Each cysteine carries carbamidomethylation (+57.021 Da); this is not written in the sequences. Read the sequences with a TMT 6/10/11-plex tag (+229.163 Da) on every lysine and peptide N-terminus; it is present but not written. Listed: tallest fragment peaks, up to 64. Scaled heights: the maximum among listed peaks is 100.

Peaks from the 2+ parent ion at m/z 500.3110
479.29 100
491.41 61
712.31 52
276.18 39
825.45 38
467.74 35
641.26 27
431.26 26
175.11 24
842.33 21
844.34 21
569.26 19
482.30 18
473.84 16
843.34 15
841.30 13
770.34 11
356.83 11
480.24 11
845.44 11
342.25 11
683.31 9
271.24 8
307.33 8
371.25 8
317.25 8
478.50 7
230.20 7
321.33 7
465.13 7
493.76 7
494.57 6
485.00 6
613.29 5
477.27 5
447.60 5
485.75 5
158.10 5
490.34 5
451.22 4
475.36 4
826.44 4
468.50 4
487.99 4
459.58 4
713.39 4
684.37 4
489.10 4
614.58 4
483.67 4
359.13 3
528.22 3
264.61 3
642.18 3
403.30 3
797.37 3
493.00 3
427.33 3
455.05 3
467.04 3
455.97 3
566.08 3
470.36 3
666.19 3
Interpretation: SNPIALR
Assignment confidence: very high
Modifications: only the fixed ones
Molecular formula: C41[13C]4H79N12[15N]O12
Intensity explained: 38%
Cleavages seen: 6 of 6
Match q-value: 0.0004
Protein match: Netrin receptor UNC5D (Unc5d, Q8K1S2)
Protein positions: 66-72
Neutral mass: 998.607 Da
Residues the ladder does not order: none
Assignments:
| m/z | ion |
|---|---|
| 175.11 | y1 |
| 317.25 | b1 |
| 342.25 | y6 2+ |
| 359.13 | y3 |
| 431.26 | b2 |
| 491.41 | p-H2O 2+ |
| 528.22 | b3 |
| 569.26 | y5 |
| 613.29 | a4 |
| 641.26 | b4 |
| 642.18 | b4 13C |
| 683.31 | y6 |
| 712.31 | b5 |
| 713.39 | b5 13C |
| 797.37 | a6 |
| 825.45 | b6 |
| 826.44 | b6 13C |

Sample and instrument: The specimen is from Mus musculus. Protease: trypsin. The experiment used CID for fragmentation. The fragment scans are low resolution (about ±0.5 m/z).